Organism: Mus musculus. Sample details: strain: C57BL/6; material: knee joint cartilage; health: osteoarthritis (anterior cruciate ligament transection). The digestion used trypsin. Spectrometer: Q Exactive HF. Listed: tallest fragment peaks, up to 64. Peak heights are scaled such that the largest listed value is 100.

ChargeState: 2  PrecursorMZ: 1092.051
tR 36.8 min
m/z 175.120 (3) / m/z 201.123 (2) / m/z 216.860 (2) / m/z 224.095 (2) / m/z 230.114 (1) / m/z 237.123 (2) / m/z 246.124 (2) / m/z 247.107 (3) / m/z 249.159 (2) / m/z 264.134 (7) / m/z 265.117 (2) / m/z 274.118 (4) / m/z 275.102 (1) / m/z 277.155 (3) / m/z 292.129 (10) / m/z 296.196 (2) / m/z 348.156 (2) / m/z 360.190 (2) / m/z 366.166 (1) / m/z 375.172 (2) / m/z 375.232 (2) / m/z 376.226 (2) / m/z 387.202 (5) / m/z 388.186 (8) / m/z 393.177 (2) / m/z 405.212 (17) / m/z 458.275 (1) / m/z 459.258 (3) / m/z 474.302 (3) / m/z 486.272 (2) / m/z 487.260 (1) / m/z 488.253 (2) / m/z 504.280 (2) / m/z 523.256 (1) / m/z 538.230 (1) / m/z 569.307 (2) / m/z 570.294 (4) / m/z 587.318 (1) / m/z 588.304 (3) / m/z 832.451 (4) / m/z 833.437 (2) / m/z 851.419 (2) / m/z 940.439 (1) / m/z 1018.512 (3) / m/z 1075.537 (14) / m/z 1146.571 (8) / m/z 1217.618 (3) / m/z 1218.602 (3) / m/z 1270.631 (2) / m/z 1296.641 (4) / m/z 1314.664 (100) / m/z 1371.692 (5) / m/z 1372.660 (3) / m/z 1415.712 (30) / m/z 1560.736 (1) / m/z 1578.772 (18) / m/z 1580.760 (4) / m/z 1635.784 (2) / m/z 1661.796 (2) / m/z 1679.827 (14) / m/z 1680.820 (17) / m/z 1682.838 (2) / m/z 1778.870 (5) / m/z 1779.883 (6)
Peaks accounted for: y1 at 175.120; internal-VT at 201.123; internal-TQ at 230.114; internal-TY-CO at 237.123; internal-TY-H2O at 247.107; internal-YL-CO at 249.159; a2 at 264.134; internal-TY at 265.117; b2-H2O at 274.118; b2-NH3 at 275.102; internal-YL at 277.155; b2 at 292.129; internal-TYT-H2O at 348.156; internal-TYT at 366.166; y3 at 375.232; internal-YLV at 376.226; b3-H2O at 387.202; b3-NH3 at 388.186; b3 at 405.212; y4 at 474.302; b4-H2O at 486.272; b4 at 504.280; b5-H2O at 587.318; b5-NH3 at 588.304; y7 at 832.451; y9 at 1018.512; y10 at 1075.537; y11 at 1146.571; y12 at 1217.618; y13-H2O at 1296.641; y13 at 1314.664; y14 at 1415.712; y15 at 1578.772; b15 at 1580.760; y16-H2O at 1661.796; y16 at 1679.827; y16 13C at 1680.820
Top candidate: QYLVTYTPAAGGETQEVTVR [secure]
Modified residues: none; Calculated monoisotopic mass: 2182.0906 Da; Share of listed intensity explained: 83%; Bond coverage: 15 of 19; Protein: Collagen alpha-1(XII) chain (Col12a1, Q60847); Measured neutral mass: 2182.087 Da